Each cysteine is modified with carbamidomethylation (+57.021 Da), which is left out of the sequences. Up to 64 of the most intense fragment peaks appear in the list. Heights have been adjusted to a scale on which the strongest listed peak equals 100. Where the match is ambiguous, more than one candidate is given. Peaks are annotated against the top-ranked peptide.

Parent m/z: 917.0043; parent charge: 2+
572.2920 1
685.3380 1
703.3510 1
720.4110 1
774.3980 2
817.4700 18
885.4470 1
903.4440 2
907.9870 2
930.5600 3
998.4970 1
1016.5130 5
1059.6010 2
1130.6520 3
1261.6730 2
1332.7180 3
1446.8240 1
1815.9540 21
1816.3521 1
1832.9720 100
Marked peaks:
720.4110 → y6
817.4700 → y7
930.5600 → y8
1059.6010 → y9
1130.6520 → y10
1261.6730 → y11
1332.7180 → y12
703.3510 → b7
774.3980 → b8
903.4440 → b9
1016.5130 → b10
685.3380 → b7-H2O
998.4970 → b10-H2O
907.9870 → prec-H2O²⁺
1832.9720 → prec
Candidate sequences:
* QASTIAMAELPPTHPIR - 90%
Modifications: none; Molecular formula: C80H133N23O24S; Monoisotopic mass: 1831.9615 Da; Share of listed intensity explained: 84%; Backbone bonds with an ion: 7 of 16; Protein: 14-3-3 protein (AM587_10008175, W2MRI8)

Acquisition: Taxon: Phytophthora nicotianae. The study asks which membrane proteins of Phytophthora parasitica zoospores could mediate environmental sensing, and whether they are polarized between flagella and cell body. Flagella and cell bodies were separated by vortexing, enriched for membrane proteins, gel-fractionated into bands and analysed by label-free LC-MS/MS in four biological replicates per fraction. Experimental condition: material: zoospore flagella membrane fraction; time: zoospore stage; medium: V8 liquid medium, then 2% water agar for 7 days, zoospores released in water; extract: membrane-enriched (Mem-PER), SDS-PAGE gel band in-gel tryptic digest. The sample was digested using trypsin. The data come from timsTOF Pro.